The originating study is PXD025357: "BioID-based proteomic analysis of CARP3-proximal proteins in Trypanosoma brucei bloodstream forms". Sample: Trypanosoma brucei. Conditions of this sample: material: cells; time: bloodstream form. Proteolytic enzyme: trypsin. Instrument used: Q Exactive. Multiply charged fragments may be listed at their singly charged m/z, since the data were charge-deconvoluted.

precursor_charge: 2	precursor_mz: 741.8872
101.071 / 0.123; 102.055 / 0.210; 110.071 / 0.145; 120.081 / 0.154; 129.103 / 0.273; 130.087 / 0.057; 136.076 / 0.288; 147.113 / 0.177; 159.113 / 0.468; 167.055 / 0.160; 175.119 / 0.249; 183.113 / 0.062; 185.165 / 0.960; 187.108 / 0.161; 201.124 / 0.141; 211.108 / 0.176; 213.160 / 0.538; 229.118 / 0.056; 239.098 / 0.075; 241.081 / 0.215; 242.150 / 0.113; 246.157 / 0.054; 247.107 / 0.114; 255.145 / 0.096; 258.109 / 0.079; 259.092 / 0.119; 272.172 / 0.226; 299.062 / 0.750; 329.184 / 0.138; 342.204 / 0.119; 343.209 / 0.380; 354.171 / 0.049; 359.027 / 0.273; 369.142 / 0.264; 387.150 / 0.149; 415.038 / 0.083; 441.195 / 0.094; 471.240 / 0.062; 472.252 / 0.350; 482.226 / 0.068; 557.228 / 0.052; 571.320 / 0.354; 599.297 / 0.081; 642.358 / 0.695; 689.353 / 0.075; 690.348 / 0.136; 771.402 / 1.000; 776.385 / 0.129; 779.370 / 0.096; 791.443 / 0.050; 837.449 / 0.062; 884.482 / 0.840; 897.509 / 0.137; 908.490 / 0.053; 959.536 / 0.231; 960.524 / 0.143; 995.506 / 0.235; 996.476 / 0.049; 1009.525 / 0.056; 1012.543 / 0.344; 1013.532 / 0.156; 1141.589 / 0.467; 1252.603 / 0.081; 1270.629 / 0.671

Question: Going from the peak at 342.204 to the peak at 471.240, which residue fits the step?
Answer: The distance between the peaks is 129.036, which fits the residue mass of glutamate (E), 129.043.

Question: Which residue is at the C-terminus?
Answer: It is arginine (R).

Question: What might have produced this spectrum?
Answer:
1. LVEEQLEAVEAPR, probability 90%

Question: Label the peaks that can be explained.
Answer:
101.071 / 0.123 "imm. Q"; 102.055 / 0.210 "imm. E"; 110.071 / 0.145 "?"; 120.081 / 0.154 "?"; 129.103 / 0.273 "?"; 130.087 / 0.057 "?"; 136.076 / 0.288 "?"; 147.113 / 0.177 "?"; 159.113 / 0.468 "?"; 167.055 / 0.160 "?"; 175.119 / 0.249 "y1+"; 183.113 / 0.062 "?"; 185.165 / 0.960 "a2+"; 187.108 / 0.161 "?"; 201.124 / 0.141 "internal VE-CO"; 211.108 / 0.176 "internal VE-H2O"; 213.160 / 0.538 "b2+"; 229.118 / 0.056 "internal VE"; 239.098 / 0.075 "?"; 241.081 / 0.215 "internal EE-H2O"; 242.150 / 0.113 "internal QL"; 246.157 / 0.054 "?"; 247.107 / 0.114 "?"; 255.145 / 0.096 "y2-NH3+"; 258.109 / 0.079 "internal EQ"; 259.092 / 0.119 "internal EE"; 272.172 / 0.226 "y2+"; 299.062 / 0.750 "?"; 329.184 / 0.138 "?"; 342.204 / 0.119 "b3+"; 343.209 / 0.380 "y3+"; 354.171 / 0.049 "?"; 359.027 / 0.273 "?"; 369.142 / 0.264 "internal EEQ-H2O"; 387.150 / 0.149 "internal EEQ"; 415.038 / 0.083 "?"; 441.195 / 0.094 "?"; 471.240 / 0.062 "b4+"; 472.252 / 0.350 "y4+"; 482.226 / 0.068 "?"; 557.228 / 0.052 "?"; 571.320 / 0.354 "y5+"; 599.297 / 0.081 "b5+"; 642.358 / 0.695 "y6+"; 689.353 / 0.075 "?"; 690.348 / 0.136 "?"; 771.402 / 1.000 "y7+"; 776.385 / 0.129 "?"; 779.370 / 0.096 "?"; 791.443 / 0.050 "?"; 837.449 / 0.062 "?"; 884.482 / 0.840 "y8+"; 897.509 / 0.137 "?"; 908.490 / 0.053 "?"; 959.536 / 0.231 "?"; 960.524 / 0.143 "?"; 995.506 / 0.235 "?"; 996.476 / 0.049 "?"; 1009.525 / 0.056 "?"; 1012.543 / 0.344 "y9+"; 1013.532 / 0.156 "?"; 1141.589 / 0.467 "y10+"; 1252.603 / 0.081 "?"; 1270.629 / 0.671 "y11+"

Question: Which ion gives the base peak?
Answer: m/z 771.402 corresponds to y7+, i.e. the last 7 residues (EAVEAPR), charge 1+.

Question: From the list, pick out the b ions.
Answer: b2, b3, b4 and b5.